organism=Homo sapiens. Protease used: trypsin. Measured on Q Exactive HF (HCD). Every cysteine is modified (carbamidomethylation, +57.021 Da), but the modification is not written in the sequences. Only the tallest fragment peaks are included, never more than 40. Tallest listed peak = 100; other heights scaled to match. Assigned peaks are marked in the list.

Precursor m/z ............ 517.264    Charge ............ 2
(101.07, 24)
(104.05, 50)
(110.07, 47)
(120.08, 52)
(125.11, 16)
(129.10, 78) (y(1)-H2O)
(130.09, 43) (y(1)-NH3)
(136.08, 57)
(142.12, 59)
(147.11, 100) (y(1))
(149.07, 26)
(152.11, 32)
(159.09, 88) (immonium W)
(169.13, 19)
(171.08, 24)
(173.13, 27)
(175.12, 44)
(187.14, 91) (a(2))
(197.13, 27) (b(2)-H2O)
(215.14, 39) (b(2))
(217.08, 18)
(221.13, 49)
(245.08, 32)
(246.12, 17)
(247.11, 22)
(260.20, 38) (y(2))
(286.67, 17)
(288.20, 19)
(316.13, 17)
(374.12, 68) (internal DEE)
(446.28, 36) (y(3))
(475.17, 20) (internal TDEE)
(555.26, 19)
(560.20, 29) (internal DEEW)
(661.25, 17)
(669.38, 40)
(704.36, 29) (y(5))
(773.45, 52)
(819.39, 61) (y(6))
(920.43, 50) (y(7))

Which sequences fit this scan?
{"LTDEEWIK": "99%"}

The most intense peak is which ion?
It is y(1) at m/z 147.11: the last residue (K), charge 1+.

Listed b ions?
b2.

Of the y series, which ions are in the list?
y1, y2, y3, y5, y6 and y7.